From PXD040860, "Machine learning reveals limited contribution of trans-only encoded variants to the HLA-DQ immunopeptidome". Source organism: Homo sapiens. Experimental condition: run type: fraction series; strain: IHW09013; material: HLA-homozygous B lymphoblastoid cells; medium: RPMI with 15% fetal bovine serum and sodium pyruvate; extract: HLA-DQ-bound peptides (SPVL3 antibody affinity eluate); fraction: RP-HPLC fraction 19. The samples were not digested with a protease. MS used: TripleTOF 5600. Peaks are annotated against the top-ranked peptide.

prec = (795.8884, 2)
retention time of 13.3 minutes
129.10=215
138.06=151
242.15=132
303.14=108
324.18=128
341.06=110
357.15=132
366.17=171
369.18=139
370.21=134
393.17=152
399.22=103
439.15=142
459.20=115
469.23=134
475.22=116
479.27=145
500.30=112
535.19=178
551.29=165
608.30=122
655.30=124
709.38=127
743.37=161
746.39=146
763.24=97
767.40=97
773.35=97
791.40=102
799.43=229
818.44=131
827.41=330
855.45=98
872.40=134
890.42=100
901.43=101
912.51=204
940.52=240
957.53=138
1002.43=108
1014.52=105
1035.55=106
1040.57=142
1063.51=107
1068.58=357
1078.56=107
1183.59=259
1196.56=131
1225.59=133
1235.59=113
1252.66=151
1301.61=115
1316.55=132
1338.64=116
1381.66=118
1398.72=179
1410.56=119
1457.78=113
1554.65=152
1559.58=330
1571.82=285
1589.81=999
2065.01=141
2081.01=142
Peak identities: 1225.59 is y_11; 1338.64 is y_12 +L; 366.17 is b_3 +DHL; 827.41 is b_7; 940.52 is b_8 +L; 1068.58 is b_9 +Q; 1183.59 is b_10 +D; 1398.72 is b_12 +SQ; 743.37 is b_13^2 +S; 303.14 is y_3-18; 1457.78 is y_13-18; 1252.66 is b_11-18; 1381.66 is b_12-17; 799.43 is a_7; 912.51 is a_8; 1040.57 is a_9
Sequences that fit: {"DHLRASFLQDSQSS": "secure, 99%"}
Modifications: none
Chemical formula: C66H103N21O25
Mass error: +11.8 ppm
Bonds covered: 8 of 13
Species: Homo sapiens
Precursor neutral mass: 1589.762 Da
Order not shown by the fragments: D1-H2, R4-F7, S11-Q12